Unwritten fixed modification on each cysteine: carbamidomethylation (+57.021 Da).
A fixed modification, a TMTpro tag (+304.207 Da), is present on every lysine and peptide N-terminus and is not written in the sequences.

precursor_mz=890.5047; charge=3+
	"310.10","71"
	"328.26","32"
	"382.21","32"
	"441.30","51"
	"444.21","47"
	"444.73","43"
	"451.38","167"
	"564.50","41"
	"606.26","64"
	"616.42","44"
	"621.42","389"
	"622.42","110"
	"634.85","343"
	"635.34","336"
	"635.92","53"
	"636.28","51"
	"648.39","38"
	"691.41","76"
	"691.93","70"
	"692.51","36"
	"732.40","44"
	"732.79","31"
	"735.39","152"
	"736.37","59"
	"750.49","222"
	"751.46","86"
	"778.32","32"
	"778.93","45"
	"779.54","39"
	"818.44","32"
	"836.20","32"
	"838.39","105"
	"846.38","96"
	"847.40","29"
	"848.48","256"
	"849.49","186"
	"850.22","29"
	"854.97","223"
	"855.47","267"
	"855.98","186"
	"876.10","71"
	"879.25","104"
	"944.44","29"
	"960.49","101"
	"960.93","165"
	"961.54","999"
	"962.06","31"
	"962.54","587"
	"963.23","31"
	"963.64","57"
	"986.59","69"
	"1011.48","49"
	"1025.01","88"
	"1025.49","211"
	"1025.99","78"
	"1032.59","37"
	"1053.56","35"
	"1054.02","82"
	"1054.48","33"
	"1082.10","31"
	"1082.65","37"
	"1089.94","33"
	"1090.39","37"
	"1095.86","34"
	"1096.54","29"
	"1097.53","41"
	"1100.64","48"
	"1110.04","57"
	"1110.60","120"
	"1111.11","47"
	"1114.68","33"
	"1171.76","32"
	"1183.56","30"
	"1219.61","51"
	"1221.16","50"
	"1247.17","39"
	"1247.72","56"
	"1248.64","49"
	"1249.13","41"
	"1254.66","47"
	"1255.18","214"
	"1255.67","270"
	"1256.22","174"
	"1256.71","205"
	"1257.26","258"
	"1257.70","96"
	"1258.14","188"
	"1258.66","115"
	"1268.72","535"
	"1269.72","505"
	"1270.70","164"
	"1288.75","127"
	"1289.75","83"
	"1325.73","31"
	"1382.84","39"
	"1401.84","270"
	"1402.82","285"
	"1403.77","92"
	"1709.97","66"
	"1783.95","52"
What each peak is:
y1 451.38
y2 564.50
y3 621.42
y4 750.49
y6 986.59
y7 1100.64
y8 1171.76
y9 1268.72
y9^2+ 634.85
y10^2+ 691.41
y13^2+ 855.47
y16^2+ 1032.59
b3 606.26
b4 735.39
b5 848.48
b6 961.54
b9 1288.75
b10 1401.84
b15^2+ 960.93
b16^2+ 1025.49
b17^2+ 1054.02
b18^2+ 1110.04
y7-18 1082.65
y3 isotope 622.42
b4 isotope 736.37
y4 isotope 751.46
y9 isotope 1269.72
b9 isotope 1289.75
b10 isotope 1402.82
Candidate sequences: {"TAEELLPTEIPANVHEGLK": "secure, 99%"}
Mods: only the fixed ones
Error: -0.4 ppm
Explained intensity: 49%
Protein: ferredoxin--NADP(+) reductase (KY5_0475c, A0A291Q1U0)
Protein's organism: Streptomyces formicae
Neutral mass: 2668.492 Da
Order taken from the database: T1-E3, P7-E9, V14-H15

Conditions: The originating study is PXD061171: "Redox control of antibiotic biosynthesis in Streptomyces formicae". Sampled organism(s): Streptomyces formicae. Sample details: material: whole-cell biomass; medium: SFM agar; time: 5 days growth. The sample was digested using trypsin. Note that the data were acquired on Orbitrap Eclipse with CID fragmentation. Fragment masses are of low resolution, good to about 0.5 m/z.